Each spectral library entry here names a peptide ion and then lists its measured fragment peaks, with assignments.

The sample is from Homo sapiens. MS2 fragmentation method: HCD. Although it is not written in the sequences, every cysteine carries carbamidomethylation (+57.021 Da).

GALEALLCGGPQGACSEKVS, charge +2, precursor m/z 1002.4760
100.099 0.07 | 107.112 0.06 | 107.309 0.06 |
123.906 0.06 | 129.102 0.17 | 133.535 0.06 |
142.979 0.07 | 146.897 0.06 | 153.418 0.06 |
153.555 0.05 | 170.504 0.06 | 185.128 0.06 [int AL] |
194.400 0.06 | 240.130 0.10 | 242.149 0.38 [b3] |
243.134 0.12 [int LE] | 248.080 0.06 | 283.277 0.06 |
313.187 0.10 | 314.170 0.17 [int ALE] | 333.211 0.17 [y3] |
341.490 0.06 | 371.191 0.12 [b4] | 372.187 0.09 |
397.207 0.08 | 409.243 0.07 | 414.230 0.11 [a5] |
424.223 0.09 [b5-H2O] | 426.268 0.14 | 442.228 0.64 [b5] |
443.225 0.09 | 448.139 0.06 | 462.254 0.08 [y4] |
480.823 0.07 | 481.813 0.51 | 482.910 0.06 |
497.747 0.07 | 510.291 0.15 | 527.313 0.18 [a6] |
537.295 0.12 [b6-H2O] | 555.311 0.66 [b6] | 565.238 0.07 |
640.395 0.08 [a7] | 668.397 0.22 [b7] | 671.972 0.06 |
709.307 0.13 [y6] | 780.708 0.05 | 837.372 0.21 [y8] |
856.697 0.06 | 875.879 0.05 | 1004.342 0.09 |
1062.483 0.35 [y10] | 1119.507 0.34 [y11] | 1132.434 0.09 |
1176.530 0.82 [y12] | 1231.524 0.20 | 1319.530 0.11 [y13-NH3] |
1336.554 1.00 [y13] | 1337.092 0.07 | 1344.574 0.12 |
1385.245 0.08 | 1449.634 0.73 [y14] | 1451.616 0.10 |
1562.701 0.23 [y15] | 1563.726 0.22 | 1633.776 0.15 [y16] |
1634.824 0.07 | 1764.780 0.07
Match probability: 0.99